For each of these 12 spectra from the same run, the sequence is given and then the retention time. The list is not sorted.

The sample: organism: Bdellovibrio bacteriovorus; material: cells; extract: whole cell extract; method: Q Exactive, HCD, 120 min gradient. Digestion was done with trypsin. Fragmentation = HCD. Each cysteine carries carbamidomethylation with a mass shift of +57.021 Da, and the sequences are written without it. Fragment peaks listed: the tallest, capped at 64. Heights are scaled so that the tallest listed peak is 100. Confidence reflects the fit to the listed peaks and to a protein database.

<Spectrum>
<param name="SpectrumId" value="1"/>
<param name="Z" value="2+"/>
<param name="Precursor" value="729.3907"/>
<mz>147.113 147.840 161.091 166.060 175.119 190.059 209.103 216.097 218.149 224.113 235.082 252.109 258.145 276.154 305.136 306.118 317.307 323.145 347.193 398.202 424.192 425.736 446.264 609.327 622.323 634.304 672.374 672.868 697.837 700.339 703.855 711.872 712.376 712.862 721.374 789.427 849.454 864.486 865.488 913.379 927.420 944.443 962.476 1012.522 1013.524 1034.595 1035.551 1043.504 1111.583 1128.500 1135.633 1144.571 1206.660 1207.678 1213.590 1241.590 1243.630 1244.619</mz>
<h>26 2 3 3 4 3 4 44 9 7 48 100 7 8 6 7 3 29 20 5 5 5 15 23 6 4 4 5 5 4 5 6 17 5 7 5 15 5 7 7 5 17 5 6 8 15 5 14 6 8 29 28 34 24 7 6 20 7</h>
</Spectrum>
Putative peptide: NHATGLGVVYVAEK
Probability correct: 99%
Peak labels: y1 147.113; int(HA) 209.103; a2 224.113; b2-NH3 235.082; b2 252.109; y2-H2O 258.145; y2 276.154; b3-H2O 305.136; b3-NH3 306.118; b3 323.145; y3 347.193; b4 424.192; y4 446.264; y5 609.327; b7-NH3 634.304; y13++ 672.374; b9 849.454; y8 864.486; b10 1012.522; y10 1034.595; b11 1111.583; y11 1135.633; y12 1206.660
RT: 67.5 min

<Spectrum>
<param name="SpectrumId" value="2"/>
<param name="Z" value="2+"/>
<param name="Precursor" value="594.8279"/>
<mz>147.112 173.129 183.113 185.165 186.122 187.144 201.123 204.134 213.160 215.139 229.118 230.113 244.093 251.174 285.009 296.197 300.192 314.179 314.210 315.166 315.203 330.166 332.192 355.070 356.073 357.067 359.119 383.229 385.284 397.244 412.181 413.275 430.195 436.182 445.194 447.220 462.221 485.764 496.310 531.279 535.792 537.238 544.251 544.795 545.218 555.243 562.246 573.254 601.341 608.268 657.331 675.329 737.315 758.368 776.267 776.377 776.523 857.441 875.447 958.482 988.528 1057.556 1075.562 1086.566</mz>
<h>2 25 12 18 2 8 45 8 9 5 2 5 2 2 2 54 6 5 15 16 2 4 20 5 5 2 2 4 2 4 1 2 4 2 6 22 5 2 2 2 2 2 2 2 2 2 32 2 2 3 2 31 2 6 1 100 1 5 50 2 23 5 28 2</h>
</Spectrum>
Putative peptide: ISLVTLDDQGK
Probability correct: 99%
Peak labels: y1 147.112; a2 173.129; b2-H2O 183.113; int(LV-CO) 185.165; y2-H2O 186.122; int(TL-CO) 187.144; b2 201.123; y2 204.134; int(LV) 213.160; int(TL) 215.139; int(LD) 229.118; int(DQ) 244.093; b3-H2O 296.197; int(SLV) 300.192; y3-H2O 314.179; b3 314.210; y3-NH3 315.166; int(TLD) 330.166; y3 332.192; int(DDQ) 359.119; a4 385.284; b4 413.275; y4-NH3 430.195; int(TLDD) 445.194; y4 447.220; y9-H2O++ 485.764; b5-H2O 496.310; y5-NH3 545.218; y5 562.246; y6 675.329; y7-H2O 758.368; y7 776.377; y8-H2O 857.441; y8 875.447; y9 988.528; y10-H2O 1057.556; y10 1075.562
RT: 94.6 min

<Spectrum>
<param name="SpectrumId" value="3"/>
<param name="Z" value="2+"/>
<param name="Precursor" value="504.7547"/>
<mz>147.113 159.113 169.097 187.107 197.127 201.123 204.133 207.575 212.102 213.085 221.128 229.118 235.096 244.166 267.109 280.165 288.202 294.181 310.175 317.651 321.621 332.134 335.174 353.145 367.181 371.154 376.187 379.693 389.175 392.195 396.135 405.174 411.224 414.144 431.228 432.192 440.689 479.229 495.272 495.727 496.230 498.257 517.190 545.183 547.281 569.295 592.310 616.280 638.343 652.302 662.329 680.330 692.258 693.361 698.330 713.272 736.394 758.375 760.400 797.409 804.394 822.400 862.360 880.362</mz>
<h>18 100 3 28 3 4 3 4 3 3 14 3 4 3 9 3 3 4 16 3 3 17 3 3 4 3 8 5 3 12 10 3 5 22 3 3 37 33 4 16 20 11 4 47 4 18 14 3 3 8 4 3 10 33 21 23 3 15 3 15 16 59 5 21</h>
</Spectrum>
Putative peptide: SVETLSGGMK
Probability correct: 99%
Peak labels: y1 147.113; a2 159.113; b2-H2O 169.097; b2 187.107; int(LS) 201.123; int(VE) 229.118; y3 335.174; y4 392.195; y5 479.229; y6 592.310; y7 693.361; y8-H2O 804.394; y8 822.400
Likely also present: HEM[Oxidation]MPAVEASTYK (3+), giving b2 267.109; y2 310.175; y3 411.224; b3 414.144; y4 498.257; b4 545.183; y5 569.295; y6 698.330; b6 713.272
RT: 56.2 min

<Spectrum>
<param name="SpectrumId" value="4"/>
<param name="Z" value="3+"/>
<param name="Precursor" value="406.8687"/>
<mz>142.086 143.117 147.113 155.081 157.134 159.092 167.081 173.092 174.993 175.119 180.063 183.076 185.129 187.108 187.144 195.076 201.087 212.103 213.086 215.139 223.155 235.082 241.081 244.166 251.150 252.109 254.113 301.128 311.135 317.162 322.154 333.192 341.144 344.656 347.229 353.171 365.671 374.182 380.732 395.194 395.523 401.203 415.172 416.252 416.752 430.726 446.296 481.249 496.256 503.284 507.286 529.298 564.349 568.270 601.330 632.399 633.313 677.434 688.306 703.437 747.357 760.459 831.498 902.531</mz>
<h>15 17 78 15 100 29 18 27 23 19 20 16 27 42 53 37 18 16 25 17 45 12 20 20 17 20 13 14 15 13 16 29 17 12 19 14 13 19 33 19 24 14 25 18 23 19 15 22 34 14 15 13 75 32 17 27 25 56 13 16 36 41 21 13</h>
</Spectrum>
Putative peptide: QETLNHYWK
Probability correct: 99%
Peak labels: y1 147.113; imm. W 159.092; b2-NH3 241.081; y4++ 317.162; y2 333.192; b3-H2O 341.144; b6-H2O++ 353.171; y5-NH3++ 365.671; y5++ 374.182; int(NHY) 415.172; y6++ 430.726; y7++ 481.249; y3 496.256; b5-H2O 568.270; y4 633.313; y5 747.357
RT: 59.0 min

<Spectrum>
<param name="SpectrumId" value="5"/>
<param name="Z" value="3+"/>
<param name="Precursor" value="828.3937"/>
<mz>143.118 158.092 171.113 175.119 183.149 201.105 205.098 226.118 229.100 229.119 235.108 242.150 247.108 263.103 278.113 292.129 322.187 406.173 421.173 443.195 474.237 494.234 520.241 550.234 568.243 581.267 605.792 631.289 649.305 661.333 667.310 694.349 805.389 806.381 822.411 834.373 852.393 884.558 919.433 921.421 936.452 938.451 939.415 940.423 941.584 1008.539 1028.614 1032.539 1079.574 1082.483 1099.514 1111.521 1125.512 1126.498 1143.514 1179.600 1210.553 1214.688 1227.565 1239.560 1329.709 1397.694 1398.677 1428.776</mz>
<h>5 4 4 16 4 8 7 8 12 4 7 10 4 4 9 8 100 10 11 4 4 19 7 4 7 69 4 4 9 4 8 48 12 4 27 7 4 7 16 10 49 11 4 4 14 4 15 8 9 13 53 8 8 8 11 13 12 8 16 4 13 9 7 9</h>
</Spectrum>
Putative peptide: FGTDFVNASFGLQYNQLSGDFR
Probability correct: 99%
Peak labels: int(GL-CO) 143.118; y1-NH3 158.092; int(GL) 171.113; y1 175.119; b2 205.098; int(SF) 235.108; int(LQ) 242.150; int(DF) 263.103; int(YN) 278.113; int(QY) 292.129; y2 322.187; int(QYN) 406.173; b4 421.173; y4 494.234; b5-H2O 550.234; b5 568.243; y5 581.267; b6-H2O 649.305; b6 667.310; y6 694.349; y7-NH3 805.389; y7 822.411; b8-H2O 834.373; b8 852.393; y8-NH3 919.433; b9-H2O 921.421; y8 936.452; b9 939.415; b9 isotope 940.423; y9-NH3 1082.483; y9 1099.514; b11-H2O 1125.512; b11-NH3 1126.498; b11 1143.514; y10-NH3 1210.553; y10 1227.565; b12-NH3 1239.560; y12 1397.694
RT: 134.1 min

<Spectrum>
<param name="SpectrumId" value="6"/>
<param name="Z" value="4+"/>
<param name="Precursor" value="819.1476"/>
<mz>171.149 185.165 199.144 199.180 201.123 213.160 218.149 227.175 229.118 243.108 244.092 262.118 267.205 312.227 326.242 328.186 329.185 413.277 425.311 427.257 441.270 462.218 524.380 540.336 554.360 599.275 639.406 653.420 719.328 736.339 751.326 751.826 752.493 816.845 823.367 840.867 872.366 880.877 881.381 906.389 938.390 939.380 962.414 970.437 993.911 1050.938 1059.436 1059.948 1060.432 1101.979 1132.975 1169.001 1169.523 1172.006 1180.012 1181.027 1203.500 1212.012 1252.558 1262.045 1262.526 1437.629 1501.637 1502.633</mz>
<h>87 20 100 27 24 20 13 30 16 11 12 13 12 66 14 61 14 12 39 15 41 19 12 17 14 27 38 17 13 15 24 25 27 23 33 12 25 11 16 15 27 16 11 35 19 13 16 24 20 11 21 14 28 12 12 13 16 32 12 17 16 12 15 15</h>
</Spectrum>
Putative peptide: VVILVDIVSAFNQDQMGQM[Oxidation]AQFSHHDEAK
Probability correct: 98%
Peak labels: a2 171.149; int(VI-CO) 185.165; b2 199.144; int(IL-CO) 199.180; y2-NH3 201.123; int(VI) 213.160; y2 218.149; int(IL) 227.175; int(DI) 229.118; int(NQ) 243.108; int(QD) 244.092; int(FN) 262.118; b3 312.227; int(VIL) 326.242; int(LVD) 328.186; y3-H2O 329.185; b4 425.311; int(VDIV) 427.257; int(ILVD) 441.270; y4 462.218; b5 524.380; y5 599.275; b6 639.406; y13-CH4SO++ 719.328; y6 736.339; y13++ 751.326; y13++ isotope 751.826; b7 752.493; y14++ 816.845; y7 823.367; y15-NH3++ 872.366; y15++ 880.877; y15++ isotope 881.381; y16-CH4SO++ 906.389; y16++ 938.390; y8 970.437; y17-NH3++ 993.911; y18++ 1059.436; y19++ 1132.975; y10 1169.523; y21-CH4SO++ 1180.012; y21-NH3++ 1203.500; y21++ 1212.012; y13 1501.637; y13 isotope 1502.633
RT: 127.4 min

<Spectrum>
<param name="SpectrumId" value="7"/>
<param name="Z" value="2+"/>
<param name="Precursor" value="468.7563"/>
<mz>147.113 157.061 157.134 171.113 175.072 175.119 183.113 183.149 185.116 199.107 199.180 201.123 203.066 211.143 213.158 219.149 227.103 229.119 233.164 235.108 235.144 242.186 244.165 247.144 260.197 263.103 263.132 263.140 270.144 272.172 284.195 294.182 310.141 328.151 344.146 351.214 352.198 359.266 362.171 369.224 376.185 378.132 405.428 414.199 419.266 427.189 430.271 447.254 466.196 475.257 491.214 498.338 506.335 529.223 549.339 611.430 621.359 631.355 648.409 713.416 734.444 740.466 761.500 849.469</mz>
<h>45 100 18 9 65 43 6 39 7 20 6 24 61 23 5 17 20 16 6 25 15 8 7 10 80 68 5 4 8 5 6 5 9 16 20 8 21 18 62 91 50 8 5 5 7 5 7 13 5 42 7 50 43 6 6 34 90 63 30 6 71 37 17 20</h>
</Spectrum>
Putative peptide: SDIDFVLK
Probability correct: 99%
Peak labels: y1 147.113; a2 175.072; b2 203.066; y2-H2O 242.186; y2 260.197; int(DID) 344.146; y3 359.266; int(DFV) 362.171; int(IDF) 376.185; int(IDFV) 475.257; int(DIDF) 491.214; y4 506.335; y5 621.359; y6 734.444; y7 849.469
RT: 104.2 min

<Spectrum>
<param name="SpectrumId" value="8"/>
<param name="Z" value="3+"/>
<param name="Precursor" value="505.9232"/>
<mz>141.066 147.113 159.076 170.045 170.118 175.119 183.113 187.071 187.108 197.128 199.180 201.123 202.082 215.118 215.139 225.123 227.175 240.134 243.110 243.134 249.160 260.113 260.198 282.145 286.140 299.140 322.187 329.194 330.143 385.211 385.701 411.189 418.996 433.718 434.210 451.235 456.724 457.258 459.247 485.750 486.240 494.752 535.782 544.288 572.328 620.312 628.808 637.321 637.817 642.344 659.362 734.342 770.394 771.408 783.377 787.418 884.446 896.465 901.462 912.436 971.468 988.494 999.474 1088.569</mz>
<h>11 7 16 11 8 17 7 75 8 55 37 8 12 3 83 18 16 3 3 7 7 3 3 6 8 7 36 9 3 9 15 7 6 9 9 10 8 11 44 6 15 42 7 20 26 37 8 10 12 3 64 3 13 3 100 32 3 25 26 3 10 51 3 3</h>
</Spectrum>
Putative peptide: EIGEVSNQSLHFR
Probability correct: 99%
Peak labels: int(GE-CO) 159.076; y1 175.119; int(SL-H2O) 183.113; int(GE) 187.071; int(VS) 187.108; int(SL) 201.123; int(SN) 202.082; a2 215.139; b2-H2O 225.123; int(NQ) 243.110; b2 243.134; b3-H2O 282.145; int(GEV) 286.140; y2 322.187; int(SNQ) 330.143; y6-H2O++ 385.211; y6-NH3++ 385.701; b4-H2O 411.189; y7++ 451.235; y3 459.247; y8-H2O++ 485.750; y8-NH3++ 486.240; y8++ 494.752; y9++ 544.288; y4 572.328; y11-NH3++ 628.808; y11++ 637.321; y11++ isotope 637.817; y5 659.362; y6-NH3 770.394; y6 787.418; y7-NH3 884.446; y7 901.462; y8-NH3 971.468; y8 988.494
Likely also present: ILYYQGPR (2+), giving b2 227.175; y3 329.194; y5 620.312; y6 783.377; y7 896.465
RT: 74.2 min

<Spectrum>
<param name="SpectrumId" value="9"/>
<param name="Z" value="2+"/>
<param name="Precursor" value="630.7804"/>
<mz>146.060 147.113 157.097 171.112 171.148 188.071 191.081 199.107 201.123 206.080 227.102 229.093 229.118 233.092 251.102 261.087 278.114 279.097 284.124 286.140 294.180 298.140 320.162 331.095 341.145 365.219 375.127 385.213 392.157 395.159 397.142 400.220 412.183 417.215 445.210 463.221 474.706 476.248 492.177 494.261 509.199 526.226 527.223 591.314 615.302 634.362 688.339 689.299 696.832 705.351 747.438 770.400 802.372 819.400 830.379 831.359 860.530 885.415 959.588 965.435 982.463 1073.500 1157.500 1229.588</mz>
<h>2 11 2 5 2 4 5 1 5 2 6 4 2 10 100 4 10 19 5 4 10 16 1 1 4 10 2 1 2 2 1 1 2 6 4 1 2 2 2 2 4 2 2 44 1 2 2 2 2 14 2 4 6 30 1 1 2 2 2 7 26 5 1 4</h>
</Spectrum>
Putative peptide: DYYNNPEAFK
Probability correct: 99%
Peak labels: y1 147.113; int(PE-CO) 199.107; int(PE) 227.102; int(NN) 229.093; a2 251.102; b2-H2O 261.087; int(YN) 278.114; b2 279.097; y2 294.180; int(PEA) 298.140; int(NPE) 341.145; y3 365.219; int(YNN) 392.157; int(NPEA) 412.183; int(PEAF) 445.210; y4-H2O 476.248; y4 494.261; y5 591.314; y6 705.351; y7-NH3 802.372; y7 819.400; y8-NH3 965.435; y8 982.463
RT: 83.3 min

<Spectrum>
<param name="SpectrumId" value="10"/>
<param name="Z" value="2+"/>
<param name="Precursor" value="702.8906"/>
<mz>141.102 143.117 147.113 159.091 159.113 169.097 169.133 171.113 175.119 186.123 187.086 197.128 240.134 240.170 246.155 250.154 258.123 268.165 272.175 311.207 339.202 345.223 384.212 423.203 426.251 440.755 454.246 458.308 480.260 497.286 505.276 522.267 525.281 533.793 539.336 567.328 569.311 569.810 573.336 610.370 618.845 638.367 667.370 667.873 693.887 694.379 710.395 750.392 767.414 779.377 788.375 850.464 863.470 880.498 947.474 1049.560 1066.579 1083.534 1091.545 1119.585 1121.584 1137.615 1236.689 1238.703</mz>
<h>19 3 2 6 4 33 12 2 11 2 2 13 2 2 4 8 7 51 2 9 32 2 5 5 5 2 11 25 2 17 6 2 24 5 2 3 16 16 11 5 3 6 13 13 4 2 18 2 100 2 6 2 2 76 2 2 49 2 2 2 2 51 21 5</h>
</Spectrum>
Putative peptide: APVAWIGHDLVAR
Probability correct: 99%
Peak labels: a2 141.102; int(VA-CO) 143.117; imm. W 159.091; b2 169.097; int(PV-CO) 169.133; int(VA) 171.113; y1 175.119; int(PV) 197.128; a3 240.170; y2 246.155; b3-H2O 250.154; int(AW) 258.123; b3 268.165; a4 311.207; b4 339.202; y3 345.223; y7++ 384.212; y8++ 440.755; int(PVAW) 454.246; y4 458.308; a5 497.286; b5 525.281; y9++ 533.793; int(PVAWI) 567.328; y10++ 569.311; y10++ isotope 569.810; y5 573.336; a6 610.370; y11++ 618.845; b6 638.367; y12++ 667.370; y12++ isotope 667.873; p-H2O++ 693.887; p-NH3++ 694.379; y6 710.395; y7-NH3 750.392; y7 767.414; y8-NH3 863.470; y8 880.498; b9 947.474; y9-NH3 1049.560; y9 1066.579; y10 1137.615; y11 1236.689
RT: 94.4 min

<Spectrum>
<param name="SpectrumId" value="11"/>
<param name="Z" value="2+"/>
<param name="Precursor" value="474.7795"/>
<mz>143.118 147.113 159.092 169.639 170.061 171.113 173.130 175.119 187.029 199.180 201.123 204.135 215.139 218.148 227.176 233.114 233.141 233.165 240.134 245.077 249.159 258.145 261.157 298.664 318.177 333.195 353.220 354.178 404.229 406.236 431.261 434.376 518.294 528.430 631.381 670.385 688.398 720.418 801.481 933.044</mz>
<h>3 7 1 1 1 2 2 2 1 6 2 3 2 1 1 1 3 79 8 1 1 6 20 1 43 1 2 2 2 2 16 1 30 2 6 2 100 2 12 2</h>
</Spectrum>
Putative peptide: FIGLSLGGGK
Probability correct: 99%
Peak labels: int(IG-CO) 143.118; y1 147.113; int(IG) 171.113; int(LS) 201.123; y2 204.135; a2 233.165; int(GLS-H2O) 240.134; int(GLS) 258.145; b2 261.157; b3 318.177; b4 431.261; b5 518.294; b6 631.381; b7-H2O 670.385; b7 688.398; y9 801.481
RT: 100.9 min

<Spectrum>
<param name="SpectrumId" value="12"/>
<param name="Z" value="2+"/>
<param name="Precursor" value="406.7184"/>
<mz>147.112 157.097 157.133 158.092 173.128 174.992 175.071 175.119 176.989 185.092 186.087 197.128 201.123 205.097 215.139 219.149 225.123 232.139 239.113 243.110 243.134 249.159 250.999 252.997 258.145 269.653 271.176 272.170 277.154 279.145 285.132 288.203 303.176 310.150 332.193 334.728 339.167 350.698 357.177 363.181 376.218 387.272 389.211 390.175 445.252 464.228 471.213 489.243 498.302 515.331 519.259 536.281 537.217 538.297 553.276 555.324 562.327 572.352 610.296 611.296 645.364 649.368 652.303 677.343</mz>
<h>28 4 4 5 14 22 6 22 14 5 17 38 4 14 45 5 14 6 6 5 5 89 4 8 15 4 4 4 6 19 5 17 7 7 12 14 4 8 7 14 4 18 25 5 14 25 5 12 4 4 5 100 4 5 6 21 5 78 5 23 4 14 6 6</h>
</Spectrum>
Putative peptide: YIFGGQK
Probability correct: 99%
Peak labels: y1 147.112; int(GGQ) 243.110; a2 249.159; y2-NH3 258.145; b2 277.154; y3 332.193; y4 389.211; int(FGGQ) 390.175; y5-NH3 519.259; y5 536.281; y6 649.368
RT: 61.2 min